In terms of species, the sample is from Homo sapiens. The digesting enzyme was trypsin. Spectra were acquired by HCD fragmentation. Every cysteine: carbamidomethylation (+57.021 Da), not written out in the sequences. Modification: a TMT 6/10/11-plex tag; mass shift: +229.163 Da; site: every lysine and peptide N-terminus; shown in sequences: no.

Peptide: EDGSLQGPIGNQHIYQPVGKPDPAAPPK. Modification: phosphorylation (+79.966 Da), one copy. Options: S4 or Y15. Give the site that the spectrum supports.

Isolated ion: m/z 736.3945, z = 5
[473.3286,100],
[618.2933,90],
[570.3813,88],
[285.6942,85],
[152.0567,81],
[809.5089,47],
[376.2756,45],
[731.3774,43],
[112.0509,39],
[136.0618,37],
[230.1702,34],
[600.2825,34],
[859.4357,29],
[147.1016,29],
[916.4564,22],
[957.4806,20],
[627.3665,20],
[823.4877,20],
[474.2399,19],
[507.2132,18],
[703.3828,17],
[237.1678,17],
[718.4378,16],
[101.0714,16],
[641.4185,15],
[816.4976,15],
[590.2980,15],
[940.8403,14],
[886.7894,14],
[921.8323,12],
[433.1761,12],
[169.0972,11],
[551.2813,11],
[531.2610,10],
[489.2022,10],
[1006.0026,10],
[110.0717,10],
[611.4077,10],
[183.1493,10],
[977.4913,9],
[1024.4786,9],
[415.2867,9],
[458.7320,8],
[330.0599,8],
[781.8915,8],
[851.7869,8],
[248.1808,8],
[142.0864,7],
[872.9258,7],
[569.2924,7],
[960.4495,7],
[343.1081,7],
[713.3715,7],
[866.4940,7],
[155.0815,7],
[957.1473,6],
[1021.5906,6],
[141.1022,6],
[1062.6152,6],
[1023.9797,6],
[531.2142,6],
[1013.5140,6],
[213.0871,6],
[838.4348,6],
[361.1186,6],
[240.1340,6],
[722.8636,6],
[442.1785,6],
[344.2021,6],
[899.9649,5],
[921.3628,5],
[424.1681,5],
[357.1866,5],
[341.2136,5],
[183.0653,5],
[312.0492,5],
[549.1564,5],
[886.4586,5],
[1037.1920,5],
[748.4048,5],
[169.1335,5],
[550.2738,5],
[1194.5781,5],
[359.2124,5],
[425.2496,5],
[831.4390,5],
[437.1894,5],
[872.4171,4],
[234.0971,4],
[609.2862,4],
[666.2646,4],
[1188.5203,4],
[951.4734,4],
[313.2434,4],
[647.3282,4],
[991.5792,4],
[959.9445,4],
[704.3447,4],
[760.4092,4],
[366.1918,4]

The observation of b4 at 618.2933, b5 at 731.3774 and b6 at 859.4357 is consistent with Y15 and inconsistent with S4. The answer is Y15, corresponding to EDGSLQGPIGNQHIY(+79.97)QPVGKPDPAAPPK.

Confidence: secure
Peak labels: 101.07 imm. Q, 110.07 imm. H, 141.10 internal PA-28, 155.08 internal GP, 169.10 internal PA, 213.09 internal PD, 230.17 cleaved tag, 237.17 y2^2+, 240.13 internal PAA, 285.69 y3^2+, 359.21 b1, 376.28 y1, 415.29 internal GK, 437.19 internal GNQH, 473.33 y2, 474.24 b2, 531.26 b3, 570.38 y3, 590.30 a4, 600.28 b4-18, 611.41 internal PVGK, 618.29 b4, 627.37 internal GKPD, 641.42 y4, 647.33 internal PIGNQH, 703.38 a5, 713.37 b5-18, 718.44 y10^2+, 731.38 b5, 781.89 b13^2+, 809.51 y6, 816.50 y12^2+, 823.49 internal PVGKPD, 831.44 a6, 838.43 b14^2+, 859.44 b6, 886.46 b20^3+, 886.79 b20^3+ isotope, 916.46 b7, 957.15 b22^3+, 957.48 b22^3+ isotope, 959.94 b15^2+, 960.45 b15^2+ isotope, 1013.51 b8, 1021.59 y8, 1023.98 b16^2+, 1024.48 b16^2+ isotope